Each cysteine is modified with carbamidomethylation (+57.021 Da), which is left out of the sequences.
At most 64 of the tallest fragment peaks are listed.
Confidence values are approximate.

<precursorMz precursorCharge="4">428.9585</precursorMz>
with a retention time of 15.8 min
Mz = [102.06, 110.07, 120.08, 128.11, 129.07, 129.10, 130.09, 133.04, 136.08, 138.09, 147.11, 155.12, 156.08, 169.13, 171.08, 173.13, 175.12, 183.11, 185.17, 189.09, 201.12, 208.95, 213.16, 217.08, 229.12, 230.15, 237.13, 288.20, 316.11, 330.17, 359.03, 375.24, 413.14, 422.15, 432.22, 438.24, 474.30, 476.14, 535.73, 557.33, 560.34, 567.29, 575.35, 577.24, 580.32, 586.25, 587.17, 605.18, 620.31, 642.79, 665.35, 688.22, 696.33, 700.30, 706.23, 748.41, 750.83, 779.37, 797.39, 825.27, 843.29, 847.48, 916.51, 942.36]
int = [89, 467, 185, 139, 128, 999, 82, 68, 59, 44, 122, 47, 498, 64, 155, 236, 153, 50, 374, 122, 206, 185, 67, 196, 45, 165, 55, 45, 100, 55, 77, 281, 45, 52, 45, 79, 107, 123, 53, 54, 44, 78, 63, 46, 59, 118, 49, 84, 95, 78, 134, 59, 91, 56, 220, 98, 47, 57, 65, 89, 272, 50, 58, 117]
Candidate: LVTDLTKVHTECCH
Assignment confidence: almost certain
Elemental formula: C71H117N21O24S2 | Calculated mass: 1711.8022 Da | Mass error: +1.6 ppm | Explained intensity: 39% | Observed mass: 1711.805 Da | Stretches of unproven order: L1-V2
Interpreted peaks: y1 = 156.08 | Imm-H = 110.07 | a2 = 185.17 | y6 = 843.29 | y5 = 706.23 | y3 = 476.14 | y9 2+ = 586.25 | y7 = 942.36 | y2 = 316.11 | Imm-E = 102.06 | y6-H2O = 825.27 | y4 = 605.18 | y10 2+ = 642.79 | Imm-C(cam) = 133.04 | b2 = 213.16 | y5-H2O = 688.22 | y11 2+ = 700.30 | int TDL = 330.17 | y8 2+ = 535.73 | y6 2+ = 422.15 | y4-H2O = 587.17 | y12 2+ = 750.83 | y9-H2O 2+ = 577.24 | y6-H2O 2+ = 413.14

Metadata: Sample: Homo sapiens. Primary human umbilical vein endothelial cells (HUVECs) were inflammatory stimulated, and their secretome was profiled by shotgun proteomics to find induced cytokines and chemokines. These candidates were then used to build a targeted MRM assay. This dataset holds the shotgun runs of supernatants from interleukin-1 beta stimulated cells. Sample details: strain: HUVEC (primary human umbilical vein endothelial cells); material: cell culture supernatant (secretome); treatment: interleukin-1 beta; method: shotgun LC-MS/MS, Q Exactive. Ion dissociation was performed by HCD.